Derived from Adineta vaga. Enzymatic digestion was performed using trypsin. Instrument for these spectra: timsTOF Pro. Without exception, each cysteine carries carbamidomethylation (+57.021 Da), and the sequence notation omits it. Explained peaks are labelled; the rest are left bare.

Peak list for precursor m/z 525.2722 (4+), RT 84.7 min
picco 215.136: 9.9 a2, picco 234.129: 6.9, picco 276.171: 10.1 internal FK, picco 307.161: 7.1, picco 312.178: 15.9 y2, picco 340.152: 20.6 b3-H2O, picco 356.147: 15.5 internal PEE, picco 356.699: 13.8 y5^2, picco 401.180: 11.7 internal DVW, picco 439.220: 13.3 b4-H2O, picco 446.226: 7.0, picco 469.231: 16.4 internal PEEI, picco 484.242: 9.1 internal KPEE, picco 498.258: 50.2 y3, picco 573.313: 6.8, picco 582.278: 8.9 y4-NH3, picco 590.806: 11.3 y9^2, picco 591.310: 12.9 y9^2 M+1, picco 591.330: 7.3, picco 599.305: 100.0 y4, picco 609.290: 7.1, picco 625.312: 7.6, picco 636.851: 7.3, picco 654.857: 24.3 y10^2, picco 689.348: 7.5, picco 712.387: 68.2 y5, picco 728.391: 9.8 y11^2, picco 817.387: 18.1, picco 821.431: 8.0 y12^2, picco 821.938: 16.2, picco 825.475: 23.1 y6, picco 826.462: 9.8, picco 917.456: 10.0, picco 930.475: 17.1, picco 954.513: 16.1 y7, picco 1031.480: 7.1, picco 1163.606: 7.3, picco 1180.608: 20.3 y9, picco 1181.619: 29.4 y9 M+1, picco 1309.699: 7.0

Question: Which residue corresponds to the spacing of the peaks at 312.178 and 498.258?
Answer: Observed 186.080, residue mass 186.079, matched to tryptophan (W).

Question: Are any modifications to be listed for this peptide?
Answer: No modifications to list.

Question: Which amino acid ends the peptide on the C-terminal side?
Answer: R, that is, arginine.

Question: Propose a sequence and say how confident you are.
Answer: EIDVWFKPEEILTWHR
Reliability: 0.99

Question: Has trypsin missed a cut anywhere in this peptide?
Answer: No missed cleavages.

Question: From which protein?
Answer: Nucleoside diphosphate kinase (EDS130_LOCUS18344, A0A814LTX5, Adineta ricciae), residues 130 to 145 (other genes whose proteins hold it: 1).

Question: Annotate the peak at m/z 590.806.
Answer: Assignment for m/z 590.806: y9^2, i.e. the last 9 residues (PEEILTWHR), charge 2+.

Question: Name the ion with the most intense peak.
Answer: That peak, m/z 599.305, is y4: the last 4 residues (TWHR), charge 1+.